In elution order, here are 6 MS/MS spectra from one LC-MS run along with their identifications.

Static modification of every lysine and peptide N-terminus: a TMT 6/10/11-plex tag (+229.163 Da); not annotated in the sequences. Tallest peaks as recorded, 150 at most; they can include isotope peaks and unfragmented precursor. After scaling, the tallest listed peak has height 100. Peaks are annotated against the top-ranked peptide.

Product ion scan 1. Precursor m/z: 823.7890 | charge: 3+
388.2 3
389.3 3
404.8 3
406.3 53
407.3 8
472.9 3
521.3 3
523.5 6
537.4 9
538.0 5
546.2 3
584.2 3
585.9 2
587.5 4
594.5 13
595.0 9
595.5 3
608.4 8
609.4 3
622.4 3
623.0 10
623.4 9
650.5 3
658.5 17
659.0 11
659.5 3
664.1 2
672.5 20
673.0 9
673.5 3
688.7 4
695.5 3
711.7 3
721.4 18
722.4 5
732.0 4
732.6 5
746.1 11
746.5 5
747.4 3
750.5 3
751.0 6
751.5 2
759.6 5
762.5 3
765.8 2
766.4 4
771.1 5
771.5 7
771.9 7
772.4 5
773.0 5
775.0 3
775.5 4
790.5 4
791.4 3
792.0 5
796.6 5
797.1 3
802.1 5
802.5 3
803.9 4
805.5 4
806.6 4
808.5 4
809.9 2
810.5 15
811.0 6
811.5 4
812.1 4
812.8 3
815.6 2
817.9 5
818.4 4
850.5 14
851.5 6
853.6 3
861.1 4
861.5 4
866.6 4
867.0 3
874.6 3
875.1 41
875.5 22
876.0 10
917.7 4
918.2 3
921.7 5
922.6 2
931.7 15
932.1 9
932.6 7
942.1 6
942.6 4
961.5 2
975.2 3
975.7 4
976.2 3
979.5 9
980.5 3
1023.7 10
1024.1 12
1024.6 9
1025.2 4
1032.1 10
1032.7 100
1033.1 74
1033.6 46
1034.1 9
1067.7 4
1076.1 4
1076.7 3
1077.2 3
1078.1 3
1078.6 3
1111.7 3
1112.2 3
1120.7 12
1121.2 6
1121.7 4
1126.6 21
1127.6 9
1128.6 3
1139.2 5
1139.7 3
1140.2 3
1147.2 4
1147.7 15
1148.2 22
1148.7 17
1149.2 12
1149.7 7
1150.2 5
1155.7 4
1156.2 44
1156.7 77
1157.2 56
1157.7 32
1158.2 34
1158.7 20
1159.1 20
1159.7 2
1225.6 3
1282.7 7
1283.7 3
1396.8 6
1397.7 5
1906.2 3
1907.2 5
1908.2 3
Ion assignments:
y4 406.3
y5 +N(deam) 521.3
y6 +S 608.4
y7 +I 721.4
y8 +E 850.5
y9 +E 979.5
y10 +F 1126.6
y11 +V 1225.6
y12 +G 1282.7
y13 +N 1396.8
y15++ +KE 942.1
b1 +K 587.5
b3++ +KE 537.4
b4++ +N 594.5
b5++ +G 623.0
b6++ +V 672.5
b7++ +F 746.1
b8++ +E 810.5
b9++ +E 875.1
b10++ +I 931.7
b12++ +SN(deam) 1032.7
b15++ +SSG 1148.2
b12-H2O++ 1023.7
y4 isotope 407.3
y6 isotope 609.4
y7 isotope 722.4
y8 isotope 851.5
y9 isotope 980.5
y10 isotope 1127.6
y12 isotope 1283.7
y13 isotope 1397.7
Candidate sequences:
1. KKENGVFEEISN(deam)SSGR, high, 98%

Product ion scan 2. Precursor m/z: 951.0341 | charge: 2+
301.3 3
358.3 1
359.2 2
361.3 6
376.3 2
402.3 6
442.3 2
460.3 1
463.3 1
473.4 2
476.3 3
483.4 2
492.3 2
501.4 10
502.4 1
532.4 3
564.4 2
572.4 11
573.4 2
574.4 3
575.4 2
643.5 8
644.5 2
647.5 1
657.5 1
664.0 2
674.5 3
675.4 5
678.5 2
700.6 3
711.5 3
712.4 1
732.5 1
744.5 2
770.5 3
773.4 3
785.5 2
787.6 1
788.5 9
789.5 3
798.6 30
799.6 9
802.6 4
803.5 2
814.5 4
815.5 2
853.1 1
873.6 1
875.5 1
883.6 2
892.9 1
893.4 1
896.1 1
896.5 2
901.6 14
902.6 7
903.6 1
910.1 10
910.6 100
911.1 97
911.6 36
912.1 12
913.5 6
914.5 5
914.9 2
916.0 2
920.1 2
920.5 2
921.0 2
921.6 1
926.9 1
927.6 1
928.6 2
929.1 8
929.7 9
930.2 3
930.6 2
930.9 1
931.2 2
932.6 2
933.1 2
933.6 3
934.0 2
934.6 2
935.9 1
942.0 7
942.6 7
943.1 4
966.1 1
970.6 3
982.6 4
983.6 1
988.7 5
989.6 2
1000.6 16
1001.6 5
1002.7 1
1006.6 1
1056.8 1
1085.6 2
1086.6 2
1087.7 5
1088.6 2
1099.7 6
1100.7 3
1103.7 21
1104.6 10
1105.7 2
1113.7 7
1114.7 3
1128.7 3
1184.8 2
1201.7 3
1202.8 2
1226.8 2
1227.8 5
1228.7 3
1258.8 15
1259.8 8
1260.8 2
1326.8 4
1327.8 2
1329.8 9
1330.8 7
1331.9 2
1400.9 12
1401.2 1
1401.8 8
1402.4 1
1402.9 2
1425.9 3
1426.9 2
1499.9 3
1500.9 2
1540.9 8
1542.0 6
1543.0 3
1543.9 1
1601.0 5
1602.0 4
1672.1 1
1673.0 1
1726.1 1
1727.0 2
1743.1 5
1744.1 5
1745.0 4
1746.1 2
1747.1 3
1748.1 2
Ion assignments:
y3 +VSR 361.3
y4 +N(deam) 476.3
y5 +V 575.4
y6 +V 674.5
y7 +Q 802.6
y10 +SVV 1087.7
y11 +N 1201.7
y12 +G 1258.8
y13 +A 1329.8
y14 +A 1400.9
y15 +V 1499.9
y16 +T 1601.0
b1 +A 301.3
b2 +T 402.3
b3 +V 501.4
b4 +A 572.4
b5 +A 643.5
b6 +G 700.6
b7 +N 814.5
b10 +SVV 1099.7
b11 +Q 1227.8
b12 +V 1326.8
b13 +V 1425.9
b14 +N(deam) 1540.9
b3-H2O 483.4
a3 473.4
y8 or b8 901.6
y9 or b9 1000.6
b3 isotope 502.4
b4 isotope 573.4
b5 isotope 644.5
y7 isotope 803.5
b7 isotope 815.5
y10 isotope 1088.6
b10 isotope 1100.7
y11 isotope 1202.8
b11 isotope 1228.7
y12 isotope 1259.8
b12 isotope 1327.8
y13 isotope 1330.8
b13 isotope 1426.9
y15 isotope 1500.9
b14 isotope 1542.0
y16 isotope 1602.0
Candidate sequences:
1. ATVAAGNSVVQVVN(deam)VSR, high, 98%

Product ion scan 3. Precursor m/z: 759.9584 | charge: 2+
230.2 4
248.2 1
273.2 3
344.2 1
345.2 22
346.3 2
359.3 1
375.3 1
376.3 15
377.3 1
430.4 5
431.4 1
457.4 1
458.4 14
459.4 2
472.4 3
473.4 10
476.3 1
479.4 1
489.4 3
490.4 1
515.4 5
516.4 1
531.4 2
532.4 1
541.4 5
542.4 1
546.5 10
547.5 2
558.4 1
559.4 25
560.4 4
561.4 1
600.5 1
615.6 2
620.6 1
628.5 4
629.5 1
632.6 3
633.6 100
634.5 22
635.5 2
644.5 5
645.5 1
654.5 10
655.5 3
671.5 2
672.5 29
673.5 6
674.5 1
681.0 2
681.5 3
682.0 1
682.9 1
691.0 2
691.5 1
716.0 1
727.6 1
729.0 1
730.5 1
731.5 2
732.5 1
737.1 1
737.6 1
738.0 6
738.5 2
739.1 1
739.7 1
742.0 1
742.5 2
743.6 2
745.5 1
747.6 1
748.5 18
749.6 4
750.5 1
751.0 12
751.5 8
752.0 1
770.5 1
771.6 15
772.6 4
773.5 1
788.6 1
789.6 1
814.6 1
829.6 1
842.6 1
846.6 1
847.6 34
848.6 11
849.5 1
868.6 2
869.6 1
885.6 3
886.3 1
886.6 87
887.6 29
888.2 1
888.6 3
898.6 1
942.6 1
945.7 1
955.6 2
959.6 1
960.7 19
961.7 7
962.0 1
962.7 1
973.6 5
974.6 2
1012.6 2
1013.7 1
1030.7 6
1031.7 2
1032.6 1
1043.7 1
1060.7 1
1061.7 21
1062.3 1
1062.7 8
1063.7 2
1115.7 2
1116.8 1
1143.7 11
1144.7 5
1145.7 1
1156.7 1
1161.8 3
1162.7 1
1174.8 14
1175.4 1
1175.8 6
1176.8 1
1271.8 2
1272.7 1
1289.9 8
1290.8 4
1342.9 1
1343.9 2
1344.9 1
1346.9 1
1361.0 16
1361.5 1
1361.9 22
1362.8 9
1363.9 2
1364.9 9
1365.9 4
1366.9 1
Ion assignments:
y1 +K 376.3
y2 +L 489.4
y3 +G 546.5
y4 +S 633.6
y5 +D 748.5
y6 +V 847.6
y7 +I 960.7
y8 +T 1061.7
y9 +L 1174.8
b1 +N(deam) 345.2
b2 +L 458.4
b3 +T 559.4
b4 +I 672.5
b5 +V 771.6
b6 +D 886.6
b7 +S 973.6
b8 +G 1030.7
b9 +L 1143.7
y4-H2O 615.6
b3-H2O 541.4
b4-H2O 654.5
a2 430.4
a4 644.5
a5 743.6
prec-H2O++ 751.0
y1 isotope 377.3
b2 isotope 459.4
y2 isotope 490.4
y3 isotope 547.5
b3 isotope 560.4
y4 isotope 634.5
b4 isotope 673.5
y5 isotope 749.6
b5 isotope 772.6
y6 isotope 848.6
b6 isotope 887.6
y7 isotope 961.7
b7 isotope 974.6
b8 isotope 1031.7
b9 isotope 1144.7
Candidate sequences:
1. N(deam)LTIVDSGLK, high, 98%

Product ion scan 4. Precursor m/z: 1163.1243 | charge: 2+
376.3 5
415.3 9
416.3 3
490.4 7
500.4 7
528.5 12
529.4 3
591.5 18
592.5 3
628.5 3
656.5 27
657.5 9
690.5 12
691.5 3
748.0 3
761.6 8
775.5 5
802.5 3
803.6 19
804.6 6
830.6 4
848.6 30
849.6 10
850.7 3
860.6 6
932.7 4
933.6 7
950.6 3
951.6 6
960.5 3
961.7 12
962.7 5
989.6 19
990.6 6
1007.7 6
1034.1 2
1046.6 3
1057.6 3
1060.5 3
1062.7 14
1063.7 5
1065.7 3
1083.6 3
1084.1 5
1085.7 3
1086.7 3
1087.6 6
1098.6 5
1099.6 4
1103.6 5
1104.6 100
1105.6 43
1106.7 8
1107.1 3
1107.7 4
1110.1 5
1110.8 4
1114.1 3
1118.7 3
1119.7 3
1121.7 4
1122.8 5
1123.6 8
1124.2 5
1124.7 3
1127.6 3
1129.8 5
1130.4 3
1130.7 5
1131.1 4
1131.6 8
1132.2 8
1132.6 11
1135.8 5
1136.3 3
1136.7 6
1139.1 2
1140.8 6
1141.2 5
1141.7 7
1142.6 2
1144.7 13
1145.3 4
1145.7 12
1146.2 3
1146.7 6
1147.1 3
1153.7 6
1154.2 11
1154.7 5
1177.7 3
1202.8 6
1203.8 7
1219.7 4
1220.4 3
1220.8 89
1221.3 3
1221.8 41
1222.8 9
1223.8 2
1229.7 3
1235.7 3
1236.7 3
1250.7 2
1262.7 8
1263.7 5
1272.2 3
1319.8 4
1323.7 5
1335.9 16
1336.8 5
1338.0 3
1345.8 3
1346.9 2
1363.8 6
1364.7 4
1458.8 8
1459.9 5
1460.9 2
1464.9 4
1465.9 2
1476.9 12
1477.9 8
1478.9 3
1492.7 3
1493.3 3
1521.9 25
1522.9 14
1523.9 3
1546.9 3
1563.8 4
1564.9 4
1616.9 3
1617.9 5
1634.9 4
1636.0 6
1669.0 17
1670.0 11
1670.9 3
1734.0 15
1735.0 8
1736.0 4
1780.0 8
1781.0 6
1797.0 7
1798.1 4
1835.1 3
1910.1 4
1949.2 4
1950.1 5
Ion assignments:
y1 +K 376.3
y2 +N 490.4
y3 +T 591.5
y4 +V 690.5
y5 +A 761.6
y6 +S 848.6
y7 +I 961.7
y8 +T 1062.7
y10 +GT 1220.8
y11 +N(deam) 1335.9
y12 +E 1464.9
y13 +G 1521.9
y14 +F 1669.0
y15 +Q 1797.0
y16 +I 1910.1
b2 +AN 415.3
b3 +I 528.5
b4 +Q 656.5
b5 +F 803.6
b6 +G 860.6
b7 +E 989.6
b8 +N(deam) 1104.6
b10 +GT 1262.7
b11 +T 1363.8
b12 +I 1476.9
b13 +S 1563.8
b14 +A 1634.9
b15 +V 1734.0
b16 +T 1835.1
b17 +N 1949.2
y6-H2O 830.6
y10-H2O 1202.8
y10-NH3 1203.8
y15-NH3 1780.0
b8-NH3 1087.6
b9-NH3 1144.7
b11-H2O 1345.8
b12-H2O 1458.8
b13-NH3 1546.9
b14-H2O 1616.9
b14-NH3 1617.9
a3 500.4
a4 628.5
a5 775.5
b2 isotope 416.3
b3 isotope 529.4
y3 isotope 592.5
b4 isotope 657.5
y4 isotope 691.5
b5 isotope 804.6
y6 isotope 849.6
y7 isotope 962.7
b7 isotope 990.6
y8 isotope 1063.7
b8 isotope 1105.6
b10 isotope 1263.7
y11 isotope 1336.8
b11-H2O isotope 1346.9
b11 isotope 1364.7
y12 isotope 1465.9
b12 isotope 1477.9
y13 isotope 1522.9
b13 isotope 1564.9
y14 isotope 1670.0
b15 isotope 1735.0
y15-NH3 isotope 1781.0
y15 isotope 1798.1
b17 isotope 1950.1
Candidate sequences:
1. ANIQFGEN(deam)GTTISAVTNK via the M+1 peak, fairly high, 90%

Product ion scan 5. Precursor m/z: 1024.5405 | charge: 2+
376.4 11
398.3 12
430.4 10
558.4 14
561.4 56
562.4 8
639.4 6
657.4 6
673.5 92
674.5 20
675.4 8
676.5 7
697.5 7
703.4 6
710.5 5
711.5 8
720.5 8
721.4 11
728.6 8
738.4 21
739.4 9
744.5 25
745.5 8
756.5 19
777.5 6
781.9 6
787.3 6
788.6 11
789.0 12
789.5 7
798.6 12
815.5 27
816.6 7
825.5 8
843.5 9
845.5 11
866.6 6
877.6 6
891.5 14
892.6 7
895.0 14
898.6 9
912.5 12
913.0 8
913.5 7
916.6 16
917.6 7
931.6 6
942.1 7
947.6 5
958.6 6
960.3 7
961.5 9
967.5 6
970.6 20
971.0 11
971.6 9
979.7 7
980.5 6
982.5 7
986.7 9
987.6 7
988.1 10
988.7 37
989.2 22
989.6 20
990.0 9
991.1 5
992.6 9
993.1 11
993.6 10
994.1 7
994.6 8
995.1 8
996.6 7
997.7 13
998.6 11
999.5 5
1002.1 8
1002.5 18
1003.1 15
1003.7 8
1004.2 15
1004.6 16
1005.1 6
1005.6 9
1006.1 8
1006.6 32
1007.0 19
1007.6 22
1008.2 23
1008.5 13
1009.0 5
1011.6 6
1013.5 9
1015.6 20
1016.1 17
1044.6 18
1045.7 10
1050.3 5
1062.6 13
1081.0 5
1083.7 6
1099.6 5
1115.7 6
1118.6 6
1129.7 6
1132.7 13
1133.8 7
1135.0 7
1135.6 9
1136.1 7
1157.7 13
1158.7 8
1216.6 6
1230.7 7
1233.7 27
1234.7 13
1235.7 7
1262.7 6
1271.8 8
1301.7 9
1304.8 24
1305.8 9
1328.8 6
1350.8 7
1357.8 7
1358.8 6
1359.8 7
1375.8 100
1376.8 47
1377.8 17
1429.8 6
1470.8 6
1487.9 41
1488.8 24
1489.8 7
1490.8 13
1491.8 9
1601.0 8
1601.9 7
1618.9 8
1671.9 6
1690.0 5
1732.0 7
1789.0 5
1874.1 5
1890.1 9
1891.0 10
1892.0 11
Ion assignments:
y5 561.4
y6 +N(deam) 676.5
y7 +T 777.5
y8 +N 891.5
y9 +L 1004.6
y10 +Q 1132.7
y11 +T 1233.7
y12 +A 1304.8
y13 +A 1375.8
y14 +D 1490.8
y15 +Q 1618.9
y16 +L 1732.0
y16++ 866.6
b2 +SL 430.4
b3 +Q 558.4
b4 +D 673.5
b5 +A 744.5
b6 +A 815.5
b7 +T 916.6
b8 +Q 1044.6
b9 +L 1157.7
b10 +N 1271.8
b12 +TN(deam) 1487.9
b13 +L 1601.0
b16 +SSV 1874.1
y10-NH3 1115.7
y11-NH3 1216.6
y13-H2O 1357.8
b6-NH3 798.6
b7-H2O 898.6
b12-NH3 1470.8
a9 1129.7
prec-H2O++ 1015.6
y5 isotope 562.4
b4 isotope 674.5
b5 isotope 745.5
b6 isotope 816.6
y8 isotope 892.6
b7 isotope 917.6
b8 isotope 1045.7
y10 isotope 1133.8
b9 isotope 1158.7
y11 isotope 1234.7
y12 isotope 1305.8
y13 isotope 1376.8
b12 isotope 1488.8
y14 isotope 1491.8
Candidate sequences:
1. SLQDAATQLNTN(deam)LSSVR, high, 99%

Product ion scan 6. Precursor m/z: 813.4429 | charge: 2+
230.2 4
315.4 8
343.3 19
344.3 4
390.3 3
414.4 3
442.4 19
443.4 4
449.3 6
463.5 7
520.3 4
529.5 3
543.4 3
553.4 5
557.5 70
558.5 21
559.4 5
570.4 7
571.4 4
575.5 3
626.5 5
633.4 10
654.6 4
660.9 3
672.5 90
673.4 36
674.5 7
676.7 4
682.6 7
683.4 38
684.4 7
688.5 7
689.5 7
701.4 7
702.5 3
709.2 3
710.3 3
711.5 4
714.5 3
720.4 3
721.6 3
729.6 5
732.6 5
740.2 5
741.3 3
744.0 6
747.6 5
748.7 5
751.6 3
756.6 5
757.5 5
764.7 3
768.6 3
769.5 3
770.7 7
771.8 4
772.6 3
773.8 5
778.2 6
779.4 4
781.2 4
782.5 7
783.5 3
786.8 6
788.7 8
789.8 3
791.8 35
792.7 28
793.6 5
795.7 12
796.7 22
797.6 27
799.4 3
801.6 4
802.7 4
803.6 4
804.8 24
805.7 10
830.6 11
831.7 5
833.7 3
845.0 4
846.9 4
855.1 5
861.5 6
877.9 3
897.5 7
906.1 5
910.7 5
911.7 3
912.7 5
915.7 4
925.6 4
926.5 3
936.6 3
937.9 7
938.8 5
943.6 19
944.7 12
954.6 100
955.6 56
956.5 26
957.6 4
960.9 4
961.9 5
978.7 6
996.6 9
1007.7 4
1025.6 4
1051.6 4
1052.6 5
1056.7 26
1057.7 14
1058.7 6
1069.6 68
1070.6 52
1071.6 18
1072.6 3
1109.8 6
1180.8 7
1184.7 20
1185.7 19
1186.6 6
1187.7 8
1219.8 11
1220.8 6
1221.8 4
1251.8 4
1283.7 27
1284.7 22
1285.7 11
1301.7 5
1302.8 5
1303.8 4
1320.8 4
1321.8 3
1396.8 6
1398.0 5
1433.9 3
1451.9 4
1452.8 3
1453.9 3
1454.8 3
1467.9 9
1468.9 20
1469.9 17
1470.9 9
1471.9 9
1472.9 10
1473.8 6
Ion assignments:
y4 570.4
y5 +L 683.4
y6 +L 796.7
y8 +GT 954.6
y9 +N(deam) 1069.6
y10 +D 1184.7
y11 +V 1283.7
b1 +L 343.3
b2 +V 442.4
b3 +D 557.5
b4 +N(deam) 672.5
b5 +G 729.6
b6 +T 830.6
b7 +L 943.6
b8 +L 1056.7
b9 +Y 1219.8
b10 +T 1320.8
b11 +M 1451.9
y8-H2O 936.6
y9-H2O 1051.6
y9-NH3 1052.6
y11-H2O++ 633.4
b4-H2O 654.6
b5-H2O 711.5
b7-H2O 925.6
b10-H2O 1302.8
b11-H2O 1433.9
a1 315.4
a2 414.4
a3 529.5
prec-H2O++ 804.8
b2 isotope 443.4
b3 isotope 558.5
b4 isotope 673.4
y5 isotope 684.4
b6 isotope 831.7
b7 isotope 944.7
y8 isotope 955.6
b8 isotope 1057.7
y9 isotope 1070.6
y10 isotope 1185.7
b9 isotope 1220.8
y11 isotope 1284.7
b10 isotope 1321.8
b11 isotope 1452.8
Candidate sequences:
1. LVDN(deam)GTLLYTMR, high, 99%

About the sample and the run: Biological source: Mus musculus. Experimental condition: material: cerebral cortex; time: adult; extract: N-glycopeptides (HILIC and multi-lectin enrichment, PNGase F deglycosylated); fraction: 9. Proteins were subjected to digestion with trypsin. Run on Orbitrap Fusion Lumos, fragmented with CID. Fragments were measured at unit resolution, so match them within 0.5 m/z.